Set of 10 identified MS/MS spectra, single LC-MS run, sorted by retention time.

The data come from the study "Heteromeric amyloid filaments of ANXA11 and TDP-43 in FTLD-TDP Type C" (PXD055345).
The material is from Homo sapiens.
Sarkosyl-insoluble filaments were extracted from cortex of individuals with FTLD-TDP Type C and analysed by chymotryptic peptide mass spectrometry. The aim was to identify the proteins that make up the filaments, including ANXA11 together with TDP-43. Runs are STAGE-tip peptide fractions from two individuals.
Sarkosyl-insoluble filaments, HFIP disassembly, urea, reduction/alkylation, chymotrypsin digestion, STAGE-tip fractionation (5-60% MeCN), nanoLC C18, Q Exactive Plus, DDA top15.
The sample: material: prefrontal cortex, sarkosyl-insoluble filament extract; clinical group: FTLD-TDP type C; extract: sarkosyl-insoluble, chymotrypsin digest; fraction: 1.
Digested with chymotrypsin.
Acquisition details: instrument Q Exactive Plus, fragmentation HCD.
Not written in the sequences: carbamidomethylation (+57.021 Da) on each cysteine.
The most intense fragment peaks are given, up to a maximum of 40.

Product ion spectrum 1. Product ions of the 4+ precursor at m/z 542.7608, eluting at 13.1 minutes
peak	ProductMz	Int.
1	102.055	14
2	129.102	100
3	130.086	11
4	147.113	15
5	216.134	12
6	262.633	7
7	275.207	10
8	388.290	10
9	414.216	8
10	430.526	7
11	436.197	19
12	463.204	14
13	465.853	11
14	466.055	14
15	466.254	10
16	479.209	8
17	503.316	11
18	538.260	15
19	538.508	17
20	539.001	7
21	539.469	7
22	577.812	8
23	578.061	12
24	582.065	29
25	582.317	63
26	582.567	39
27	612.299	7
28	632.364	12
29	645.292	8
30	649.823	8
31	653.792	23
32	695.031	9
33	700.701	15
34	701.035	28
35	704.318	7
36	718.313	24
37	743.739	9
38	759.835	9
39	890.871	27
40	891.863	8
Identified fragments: [(147.113, "y1 +K"), (275.207, "y2 +K"), (388.290, "y3 +I"), (503.316, "y4 +D"), (632.364, "y5 +E"), (653.792, "b10++"), (436.197, "b10+++"), (718.313, "b11++ +E"), (479.209, "b11+++"), (890.871, "b14++ +TED"), (129.102, "y1-H2O"), (130.086, "y1-NH3"), (759.835, "b12-H2O++"), (102.055, "a1"), (538.260, "parent-H2O++++"), (538.508, "parent-NH3++++")]
Interpretation: EREHQEREPDETEDIKK
Assignment confidence: 0.90
Calculated mass: 2167.0142 Da | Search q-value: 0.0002 | Residues whose order the peaks leave open: E1-D10

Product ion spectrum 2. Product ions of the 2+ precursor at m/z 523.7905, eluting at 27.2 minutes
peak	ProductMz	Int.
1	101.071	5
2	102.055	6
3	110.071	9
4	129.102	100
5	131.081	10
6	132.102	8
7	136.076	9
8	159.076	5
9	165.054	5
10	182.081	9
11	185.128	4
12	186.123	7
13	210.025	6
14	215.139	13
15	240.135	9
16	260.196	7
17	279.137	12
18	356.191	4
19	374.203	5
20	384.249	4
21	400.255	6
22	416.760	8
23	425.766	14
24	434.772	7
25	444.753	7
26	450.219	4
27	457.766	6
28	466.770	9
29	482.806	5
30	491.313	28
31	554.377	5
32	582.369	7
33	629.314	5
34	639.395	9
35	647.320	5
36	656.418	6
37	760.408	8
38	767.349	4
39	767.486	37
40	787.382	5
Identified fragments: [(132.102, "y1 +L"), (260.196, "y2 +K"), (647.320, "y5 +EEE"), (760.408, "y6 +L"), (444.753, "y7++ +K"), (159.076, "b2 +SA"), (400.255, "b4 +KL"), (787.382, "b7 +EEE"), (629.314, "y5-H2O"), (131.081, "a2"), (102.055, "immonium E")]
Interpretation: SAKLEEEKL
Assignment confidence: 0.99
Calculated mass: 1045.5655 Da | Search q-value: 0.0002 | Residues whose order the peaks leave open: S1-A2

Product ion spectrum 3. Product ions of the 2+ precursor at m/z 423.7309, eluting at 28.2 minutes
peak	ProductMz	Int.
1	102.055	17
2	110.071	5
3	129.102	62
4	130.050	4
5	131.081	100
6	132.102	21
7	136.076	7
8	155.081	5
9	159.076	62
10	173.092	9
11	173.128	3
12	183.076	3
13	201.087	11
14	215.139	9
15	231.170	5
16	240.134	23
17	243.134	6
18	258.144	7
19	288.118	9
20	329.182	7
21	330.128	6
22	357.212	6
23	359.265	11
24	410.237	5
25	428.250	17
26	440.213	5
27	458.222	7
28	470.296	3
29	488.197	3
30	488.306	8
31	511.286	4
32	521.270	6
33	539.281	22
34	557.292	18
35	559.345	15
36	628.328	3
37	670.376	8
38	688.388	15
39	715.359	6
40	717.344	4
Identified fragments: [(132.102, "y1 +L"), (231.170, "y2 +V"), (359.265, "y3 +K"), (488.306, "y4 +E"), (559.345, "y5 +A"), (688.388, "y6 +E"), (159.076, "b2 +SA"), (288.118, "b3 +E"), (488.197, "b5 +AE"), (715.359, "b7 +KV"), (470.296, "y4-H2O"), (670.376, "y6-H2O"), (131.081, "a2"), (173.092, "int. AE-CO"), (183.076, "int. AE-H2O"), (201.087, "int. AE"), (240.134, "int. EK-H2O"), (258.144, "int. EK"), (329.182, "int. AEK"), (330.128, "int. EAE"), (357.212, "int. EKV"), (428.250, "int. AEKV"), (458.222, "int. EAEK"), (102.055, "immonium E")]
Interpretation: SAEAEKVL
Assignment confidence: 0.99
Calculated mass: 845.4494 Da | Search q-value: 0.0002 | Residues whose order the peaks leave open: S1-A2

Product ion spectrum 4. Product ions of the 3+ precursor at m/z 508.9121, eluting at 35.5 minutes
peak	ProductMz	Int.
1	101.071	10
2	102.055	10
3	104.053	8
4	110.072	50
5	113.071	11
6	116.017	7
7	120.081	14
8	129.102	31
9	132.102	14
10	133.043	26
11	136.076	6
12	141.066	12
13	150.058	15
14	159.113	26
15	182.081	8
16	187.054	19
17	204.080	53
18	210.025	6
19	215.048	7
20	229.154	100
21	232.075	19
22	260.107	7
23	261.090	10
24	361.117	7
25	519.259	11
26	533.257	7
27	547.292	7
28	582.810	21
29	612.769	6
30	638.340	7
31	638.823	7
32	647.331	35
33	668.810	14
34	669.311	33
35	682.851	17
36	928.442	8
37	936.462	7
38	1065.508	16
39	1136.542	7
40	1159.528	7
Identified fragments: [(132.102, "y1 +L"), (229.154, "y2 +P"), (547.292, "y9++"), (582.810, "y10++ +A"), (647.331, "y11++ +E"), (682.851, "y12++ +A"), (232.075, "b2 +CA"), (361.117, "b3 +E"), (638.823, "y11-NH3++"), (133.043, "a1"), (204.080, "a2"), (101.071, "immonium Q"), (102.055, "immonium E"), (110.072, "immonium H")]
Interpretation: CAEADRLQQSHPL
Assignment confidence: 0.99
Calculated mass: 1523.7151 Da | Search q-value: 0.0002 | Residues whose order the peaks leave open: D5-H11

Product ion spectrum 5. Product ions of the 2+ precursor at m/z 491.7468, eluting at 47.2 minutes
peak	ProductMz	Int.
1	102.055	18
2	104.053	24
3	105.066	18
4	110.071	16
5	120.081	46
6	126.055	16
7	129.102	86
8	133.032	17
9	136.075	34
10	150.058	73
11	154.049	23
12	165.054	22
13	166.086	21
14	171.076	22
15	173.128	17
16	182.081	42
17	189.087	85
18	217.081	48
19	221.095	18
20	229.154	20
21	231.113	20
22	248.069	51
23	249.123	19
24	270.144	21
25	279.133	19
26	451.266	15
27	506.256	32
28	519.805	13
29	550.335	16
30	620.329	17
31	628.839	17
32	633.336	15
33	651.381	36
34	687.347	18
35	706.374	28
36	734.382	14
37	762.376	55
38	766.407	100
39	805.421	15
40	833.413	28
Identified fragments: [(182.081, "y1 +Y"), (451.266, "y3 +RL"), (550.335, "y4 +V"), (651.381, "y5 +T"), (766.407, "y6 +D"), (217.081, "b2 +SE"), (189.087, "a2"), (102.055, "immonium E"), (136.075, "immonium Y")]
Interpretation: SEDTVRLY
Assignment confidence: 0.99
Calculated mass: 981.4767 Da | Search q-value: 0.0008 | Residues whose order the peaks leave open: S1-E2, R6-L7

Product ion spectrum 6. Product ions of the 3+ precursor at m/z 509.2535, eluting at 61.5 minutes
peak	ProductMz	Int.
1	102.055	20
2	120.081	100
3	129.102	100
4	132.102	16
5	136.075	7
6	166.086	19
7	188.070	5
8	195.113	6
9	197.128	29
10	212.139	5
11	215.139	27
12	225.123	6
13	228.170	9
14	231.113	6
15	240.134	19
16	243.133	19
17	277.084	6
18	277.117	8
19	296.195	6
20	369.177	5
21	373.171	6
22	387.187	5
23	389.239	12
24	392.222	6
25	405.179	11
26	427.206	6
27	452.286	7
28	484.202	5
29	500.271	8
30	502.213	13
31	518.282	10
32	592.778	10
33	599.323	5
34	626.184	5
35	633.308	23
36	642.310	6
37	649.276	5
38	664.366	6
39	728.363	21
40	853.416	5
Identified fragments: [(132.102, "y1 +L"), (389.239, "y3 +KE"), (518.282, "y4 +E"), (633.308, "y5 +D"), (592.778, "y9++"), (642.310, "y10++ +V"), (243.133, "b2 +EL"), (500.271, "y4-H2O"), (225.123, "b2-H2O"), (452.286, "b4-H2O"), (599.323, "b5-H2O"), (728.363, "b6-H2O"), (102.055, "a1"), (215.139, "a2"), (228.170, "int. VK"), (277.084, "int. M[+15.9949]E"), (277.117, "int. EF"), (369.177, "int. EKE-H2O"), (373.171, "int. DEK"), (387.187, "int. EKE"), (405.179, "int. KM[+15.9949]E"), (502.213, "int. DEKE"), (120.081, "immonium F")]
Interpretation: ELVKM[+15.9949]EFDEKEL
Assignment confidence: 0.99
Calculated mass: 1524.7382 Da | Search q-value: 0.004 | Residues whose order the peaks leave open: E1-L2, K4-F7, K10-E11

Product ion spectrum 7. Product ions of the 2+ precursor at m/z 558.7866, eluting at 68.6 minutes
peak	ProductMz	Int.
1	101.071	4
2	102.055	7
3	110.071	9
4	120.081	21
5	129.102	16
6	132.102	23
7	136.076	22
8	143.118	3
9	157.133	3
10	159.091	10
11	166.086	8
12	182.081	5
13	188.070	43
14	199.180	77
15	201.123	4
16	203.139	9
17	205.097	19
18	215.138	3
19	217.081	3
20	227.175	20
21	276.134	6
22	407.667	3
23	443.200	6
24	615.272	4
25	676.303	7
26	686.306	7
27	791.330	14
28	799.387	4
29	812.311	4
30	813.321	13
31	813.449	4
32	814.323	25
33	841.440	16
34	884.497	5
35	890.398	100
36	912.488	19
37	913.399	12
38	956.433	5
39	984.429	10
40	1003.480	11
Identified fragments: [(205.097, "y1 +W"), (276.134, "y2 +A"), (676.303, "y5 +RDE"), (791.330, "y6 +D"), (890.398, "y7 +V"), (1003.480, "y8 +I"), (227.175, "b2 +LI"), (841.440, "b7"), (199.180, "a2"), (813.449, "a7"), (102.055, "immonium E"), (159.091, "immonium W")]
Interpretation: LIVDRDEAW
Assignment confidence: 0.99
Calculated mass: 1115.5611 Da | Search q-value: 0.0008 | Residues whose order the peaks leave open: R5-E7

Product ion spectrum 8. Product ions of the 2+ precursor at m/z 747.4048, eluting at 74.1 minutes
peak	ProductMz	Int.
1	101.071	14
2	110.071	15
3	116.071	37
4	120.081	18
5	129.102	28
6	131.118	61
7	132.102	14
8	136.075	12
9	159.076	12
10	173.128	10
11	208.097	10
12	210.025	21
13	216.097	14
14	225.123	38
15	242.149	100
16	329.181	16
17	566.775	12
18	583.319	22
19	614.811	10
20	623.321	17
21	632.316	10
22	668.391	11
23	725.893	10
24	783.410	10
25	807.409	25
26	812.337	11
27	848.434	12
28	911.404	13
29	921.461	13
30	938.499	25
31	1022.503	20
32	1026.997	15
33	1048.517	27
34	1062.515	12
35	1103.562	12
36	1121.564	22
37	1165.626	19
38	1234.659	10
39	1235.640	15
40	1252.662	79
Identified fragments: [(132.102, "y1 +L"), (583.319, "y5"), (938.499, "y9"), (1165.626, "y12 +GGL"), (1252.662, "y13 +S"), (242.149, "b2 +IQ"), (329.181, "b3 +S"), (1234.659, "y13-H2O"), (1235.640, "y13-NH3"), (225.123, "b2-NH3"), (623.321, "b13-H2O++"), (216.097, "int. QS"), (101.071, "immonium Q"), (110.071, "immonium H")]
Interpretation: IQSGGLGGLQHNTVL
Assignment confidence: 0.90
Calculated mass: 1492.7998 Da | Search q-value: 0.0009 | Residues whose order the peaks leave open: I1-Q2, G4-L6, G7-Q10, H11-V14

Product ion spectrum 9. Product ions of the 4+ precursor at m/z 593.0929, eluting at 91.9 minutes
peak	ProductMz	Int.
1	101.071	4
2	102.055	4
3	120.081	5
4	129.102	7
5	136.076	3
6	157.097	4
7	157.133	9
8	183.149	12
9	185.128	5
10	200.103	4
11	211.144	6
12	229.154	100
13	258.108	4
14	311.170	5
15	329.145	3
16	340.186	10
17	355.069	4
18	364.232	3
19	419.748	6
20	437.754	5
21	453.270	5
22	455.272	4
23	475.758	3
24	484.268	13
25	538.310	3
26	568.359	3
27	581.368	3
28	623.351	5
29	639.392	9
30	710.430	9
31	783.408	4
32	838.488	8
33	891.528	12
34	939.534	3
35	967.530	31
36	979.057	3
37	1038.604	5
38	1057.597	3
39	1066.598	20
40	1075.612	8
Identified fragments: [(229.154, "y2 +PL"), (185.128, "b2 +AL"), (455.272, "b4 +NR"), (568.359, "b5 +I"), (639.392, "b6 +A"), (710.430, "b7 +A"), (838.488, "b8 +Q"), (419.748, "b8++"), (967.530, "b9 +E"), (484.268, "b9++"), (1066.598, "b10 +V"), (979.057, "b18++"), (211.144, "y2-H2O"), (1075.612, "y10-H2O"), (538.310, "y10-H2O++"), (475.758, "b9-NH3++"), (157.133, "a2"), (939.534, "a9"), (1038.604, "a10"), (200.103, "int. AQ"), (258.108, "int. QE"), (311.170, "int. PVN"), (329.145, "int. AQE"), (340.186, "int. PIE"), (453.270, "int. PIEI"), (581.368, "int. PIEIK"), (101.071, "immonium Q"), (102.055, "immonium E")]
Interpretation: ALNRIAAQEVPIEIKPVNPSPL
Assignment confidence: 0.90
Calculated mass: 2368.3478 Da | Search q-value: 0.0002 | Residues whose order the peaks leave open: A1-L2, N3-R4, P11-N18, P19-S20, P21-L22

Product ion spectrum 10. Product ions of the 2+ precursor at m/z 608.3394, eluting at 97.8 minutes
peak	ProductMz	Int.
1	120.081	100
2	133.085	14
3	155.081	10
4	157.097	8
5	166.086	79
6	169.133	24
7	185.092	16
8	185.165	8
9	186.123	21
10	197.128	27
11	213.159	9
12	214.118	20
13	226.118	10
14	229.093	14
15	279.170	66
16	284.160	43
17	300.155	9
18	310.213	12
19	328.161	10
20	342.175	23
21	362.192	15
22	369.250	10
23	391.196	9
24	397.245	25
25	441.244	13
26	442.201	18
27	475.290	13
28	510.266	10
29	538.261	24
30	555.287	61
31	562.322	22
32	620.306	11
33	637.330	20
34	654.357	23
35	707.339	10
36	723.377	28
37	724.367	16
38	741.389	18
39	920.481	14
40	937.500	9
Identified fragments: [(166.086, "y1 +F"), (279.170, "y2 +L"), (475.290, "y4 +PV"), (562.322, "y5 +S"), (214.118, "b2 +NV"), (328.161, "b3 +N"), (442.201, "b4 +N"), (555.287, "b5 +L"), (654.357, "b6 +V"), (741.389, "b7 +S"), (937.500, "b9 +PV"), (538.261, "b5-NH3"), (637.330, "b6-NH3"), (723.377, "b7-H2O"), (724.367, "b7-NH3"), (920.481, "b9-NH3"), (186.123, "a2"), (157.097, "int. SP-CO"), (169.133, "int. PV-CO"), (185.092, "int. SP"), (185.165, "int. LV-CO"), (197.128, "int. PV"), (213.159, "int. LV"), (229.093, "int. NN"), (284.160, "int. VSP"), (310.213, "int. PVL"), (342.175, "int. NNL"), (397.245, "int. LVSP"), (441.244, "int. VNNL"), (120.081, "immonium F")]
Interpretation: NVNNLVSPVLF
Assignment confidence: 0.99
Calculated mass: 1214.6659 Da | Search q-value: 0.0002 | Residues whose order the peaks leave open: N1-V2, P8-V9